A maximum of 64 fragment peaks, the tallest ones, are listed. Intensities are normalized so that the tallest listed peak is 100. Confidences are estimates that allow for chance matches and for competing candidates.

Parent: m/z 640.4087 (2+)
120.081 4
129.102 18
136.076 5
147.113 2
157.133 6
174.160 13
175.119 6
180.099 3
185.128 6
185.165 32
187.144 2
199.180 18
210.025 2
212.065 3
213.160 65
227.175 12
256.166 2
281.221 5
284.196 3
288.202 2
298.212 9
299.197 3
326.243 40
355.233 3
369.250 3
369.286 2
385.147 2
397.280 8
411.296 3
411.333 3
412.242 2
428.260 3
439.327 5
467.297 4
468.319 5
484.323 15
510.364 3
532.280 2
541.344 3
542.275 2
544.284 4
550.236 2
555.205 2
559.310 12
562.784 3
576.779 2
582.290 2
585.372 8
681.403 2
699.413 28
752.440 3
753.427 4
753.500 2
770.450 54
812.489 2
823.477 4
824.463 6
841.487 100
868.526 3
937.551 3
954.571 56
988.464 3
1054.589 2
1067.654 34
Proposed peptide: LVIIAANTPVLR (confidence 0.99)
Modifications: none | Elemental formula: C59H106N16O15 | Error: +0.4 ppm | Share of listed intensity explained: 81% | Backbone bonds with an ion: 9 of 11 | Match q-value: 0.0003 | Measured neutral mass: 1278.803 Da | Residues whose order the peaks leave open: L1-V2, P9-V10
Fragment matches:
- 841.487: y8
- 213.160: b2
- 954.571: y9
- 770.450: y7
- 326.243: b3
- 1067.654: y10
- 185.165: a2
- 699.413: y6
- 199.180: internal II-CO
- 484.323: y4
- 227.175: internal II
- 298.212: internal IIA
- 397.280: internal VIIA
- 585.372: y5
- 157.133: internal IA-CO
- 824.463: y8-NH3
- 185.128: internal IA
- 175.119: y1
- 439.327: b4
- 753.427: y7-NH3
- 823.477: y8-H2O
- 467.297: y4-NH3
- 411.333: a4
- 510.364: b5
- 369.250: internal IIAA
- 937.551: y9-NH3
- 752.440: y7-H2O
- 288.202: y2
- 681.403: y6-H2O
- 256.166: internal IAA
- 412.242: y8-H2O++

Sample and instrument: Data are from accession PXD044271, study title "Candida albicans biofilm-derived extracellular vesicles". Taxon: Candida albicans. Recorded for this sample: strain: SC5314; material: biofilm-derived extracellular vesicles; medium: RPMI 1640 with HEPES; time: 48 h biofilm growth. The protein sample was treated with trypsin for digestion. The experiment used Q Exactive HF as its mass spectrometer.